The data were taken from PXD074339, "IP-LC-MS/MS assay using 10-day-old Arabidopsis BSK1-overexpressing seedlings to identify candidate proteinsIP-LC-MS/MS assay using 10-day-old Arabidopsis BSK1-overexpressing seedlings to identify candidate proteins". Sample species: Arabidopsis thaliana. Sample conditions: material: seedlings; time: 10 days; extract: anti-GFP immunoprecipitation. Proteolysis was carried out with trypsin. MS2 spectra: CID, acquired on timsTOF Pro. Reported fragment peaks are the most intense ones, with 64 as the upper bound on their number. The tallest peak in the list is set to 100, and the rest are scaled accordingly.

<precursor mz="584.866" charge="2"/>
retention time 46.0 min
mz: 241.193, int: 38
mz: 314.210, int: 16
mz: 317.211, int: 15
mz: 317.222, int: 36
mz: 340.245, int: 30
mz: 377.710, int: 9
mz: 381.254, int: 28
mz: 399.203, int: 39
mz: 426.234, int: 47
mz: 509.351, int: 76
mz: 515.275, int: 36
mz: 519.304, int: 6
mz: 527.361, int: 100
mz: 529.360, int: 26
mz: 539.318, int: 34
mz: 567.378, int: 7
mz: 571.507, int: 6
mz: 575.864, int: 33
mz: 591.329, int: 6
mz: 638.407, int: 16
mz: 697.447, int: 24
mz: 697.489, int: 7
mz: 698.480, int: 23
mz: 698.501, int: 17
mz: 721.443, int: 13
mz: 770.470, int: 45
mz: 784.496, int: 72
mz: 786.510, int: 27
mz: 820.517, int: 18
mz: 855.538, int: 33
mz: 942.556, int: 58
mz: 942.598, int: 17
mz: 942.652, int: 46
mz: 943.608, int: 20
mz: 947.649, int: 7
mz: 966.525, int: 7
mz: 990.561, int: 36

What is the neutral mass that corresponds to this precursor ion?
First m/z − 1.00728, then × 2: 1167.717 Da.

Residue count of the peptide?
Residue count: 12.

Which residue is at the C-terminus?
K (lysine).

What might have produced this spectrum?
LLSASGLPLVAK (confident, 99%)

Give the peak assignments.
b3 (314.21), y3 (317.22), int(GLPL) (381.25), y5 (527.36), precursor-H2O²⁺ (575.86), y7 (697.45), b8-H2O (721.44), y8 (784.50), y9 (855.54), y10 (942.56)

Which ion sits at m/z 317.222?
m/z 317.222 is identified as y3, representing the last 3 residues (VAK), charge 1+.